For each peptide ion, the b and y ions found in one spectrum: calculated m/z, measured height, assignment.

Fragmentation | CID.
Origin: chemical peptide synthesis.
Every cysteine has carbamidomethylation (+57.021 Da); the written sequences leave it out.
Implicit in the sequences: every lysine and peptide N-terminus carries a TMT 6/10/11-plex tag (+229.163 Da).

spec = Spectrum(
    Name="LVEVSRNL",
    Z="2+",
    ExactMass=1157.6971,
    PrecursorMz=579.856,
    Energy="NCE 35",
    msms=[(246.145, 2.0, "y2"), (343.254, 30.0, "b1"), (359.198, 1.0, "y6++"), (402.246, 3.0, "y3"), (408.732, 2.0, "y7++"), (442.323, 21.0, "b2"), (457.287, 45.0, "b6++"), (489.278, 9.0, "y4"), (514.309, 100.0, "b7++"), (588.346, 30.0, "y5"), (670.434, 33.0, "b4"), (717.389, 22.0, "y6"), (757.466, 18.0, "b5"), (816.457, 47.0, "y7"), (913.567, 1.0, "b6")]
)

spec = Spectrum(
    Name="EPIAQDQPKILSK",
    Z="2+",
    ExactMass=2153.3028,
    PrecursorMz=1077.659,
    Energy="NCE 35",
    msms=[(359.213, 17.0, "b1"), (376.276, 8.0, "y1"), (456.266, 1.0, "b2"), (463.308, 14.0, "y2"), (569.350, 7.0, "b3"), (572.397, 7.0, "y6++"), (576.392, 14.0, "y3"), (636.426, 29.0, "y7++"), (640.387, 11.0, "b4"), (689.476, 18.0, "y4"), (693.940, 2.0, "y8++"), (733.424, 5.0, "b9++"), (757.969, 4.0, "y9++"), (768.445, 12.0, "b5"), (789.966, 9.0, "b10++"), (793.488, 19.0, "y10++"), (846.508, 13.0, "b11++"), (850.030, 1.0, "y11++"), (883.472, 80.0, "b6"), (890.024, 8.0, "b12++"), (898.556, 100.0, "y12++"), (1011.531, 31.0, "b7"), (1046.734, 17.0, "y5"), (1108.584, 2.0, "b8"), (1143.786, 27.0, "y6"), (1271.845, 61.0, "y7"), (1386.872, 13.0, "y8"), (1465.842, 9.0, "b9"), (1514.931, 7.0, "y9"), (1578.926, 11.0, "b10"), (1585.968, 8.0, "y10"), (1692.010, 8.0, "b11"), (1699.052, 1.0, "y11"), (1779.042, 6.0, "b12"), (1796.105, 33.0, "y12")]
)

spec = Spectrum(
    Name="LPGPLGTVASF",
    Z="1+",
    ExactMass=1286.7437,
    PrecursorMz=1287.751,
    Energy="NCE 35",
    msms=[(497.328, 2.0, "b3"), (594.381, 2.0, "b4"), (707.465, 7.0, "b5"), (764.487, 3.0, "b6"), (791.430, 6.0, "y8"), (848.451, 2.0, "y9"), (865.534, 11.0, "b7"), (945.504, 100.0, "y10"), (964.603, 19.0, "b8"), (1035.640, 22.0, "b9"), (1122.672, 23.0, "b10")]
)

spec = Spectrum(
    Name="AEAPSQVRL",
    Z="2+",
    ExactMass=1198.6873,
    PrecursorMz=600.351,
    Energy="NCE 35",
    msms=[(288.203, 3.0, "y2"), (301.207, 28.0, "b1"), (350.211, 3.0, "y6++"), (387.271, 4.0, "y3"), (430.250, 100.0, "b2"), (501.287, 91.0, "b3"), (515.330, 3.0, "y4"), (534.804, 84.0, "b8++"), (685.372, 18.0, "b5"), (699.415, 65.0, "y6"), (770.452, 96.0, "y7"), (813.430, 68.0, "b6"), (899.495, 43.0, "y8"), (912.499, 35.0, "b7")]
)

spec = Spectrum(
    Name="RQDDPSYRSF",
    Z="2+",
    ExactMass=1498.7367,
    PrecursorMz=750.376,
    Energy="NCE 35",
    msms=[(386.271, 4.0, "b1"), (514.330, 3.0, "b2"), (557.744, 1.0, "y9++"), (572.283, 1.0, "y4"), (624.320, 3.0, "b8++"), (629.357, 34.0, "b3"), (659.315, 3.0, "y5"), (667.836, 1.0, "b9++"), (744.384, 30.0, "b4"), (756.367, 100.0, "y6"), (871.394, 14.0, "y7"), (1114.480, 1.0, "y9")]
)

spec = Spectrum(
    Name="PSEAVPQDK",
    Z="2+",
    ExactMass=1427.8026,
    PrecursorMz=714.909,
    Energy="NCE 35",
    msms=[(358.711, 1.0, "y4++"), (376.276, 63.0, "y1"), (414.255, 5.0, "b2"), (491.303, 12.0, "y2"), (543.298, 32.0, "b3"), (551.801, 1.0, "y8++"), (614.335, 100.0, "b4"), (619.361, 6.0, "y3"), (716.414, 3.0, "y4"), (810.456, 1.0, "b6"), (815.482, 11.0, "y5"), (886.520, 17.0, "y6"), (938.514, 5.0, "b7"), (1015.562, 3.0, "y7"), (1053.541, 43.0, "b8"), (1102.594, 2.0, "y8")]
)

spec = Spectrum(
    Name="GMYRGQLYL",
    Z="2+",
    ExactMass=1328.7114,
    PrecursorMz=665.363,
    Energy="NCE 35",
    msms=[(287.192, 2.3, "b1"), (295.165, 5.7, "y2"), (369.202, 5.7, "b4++"), (397.713, 5.7, "b5++"), (418.232, 4.5, "b2"), (461.742, 6.8, "b6++"), (518.284, 22.7, "b7++"), (522.271, 2.3, "y8++"), (536.308, 3.4, "y4"), (581.295, 5.7, "b3"), (599.816, 100.0, "b8++"), (737.397, 4.5, "b4"), (749.430, 1.1, "y6"), (794.418, 1.1, "b5"), (912.494, 3.4, "y7"), (922.477, 2.3, "b6"), (1035.561, 5.7, "b7"), (1043.534, 3.4, "y8")]
)

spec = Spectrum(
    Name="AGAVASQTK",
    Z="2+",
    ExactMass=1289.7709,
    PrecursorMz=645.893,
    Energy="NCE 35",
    msms=[(301.207, 29.0, "b1"), (358.229, 28.0, "b2"), (376.276, 76.0, "y1"), (382.229, 4.0, "y5++"), (429.266, 48.0, "b3"), (431.763, 25.0, "y6++"), (467.282, 10.0, "y7++"), (477.323, 45.0, "y2"), (528.334, 76.0, "b4"), (599.371, 78.0, "b5"), (605.382, 63.0, "y3"), (686.403, 23.0, "b6"), (692.414, 54.0, "y4"), (763.451, 100.0, "y5"), (814.462, 30.0, "b7"), (862.520, 51.0, "y6"), (915.510, 24.0, "b8"), (933.557, 21.0, "y7"), (990.578, 75.0, "y8")]
)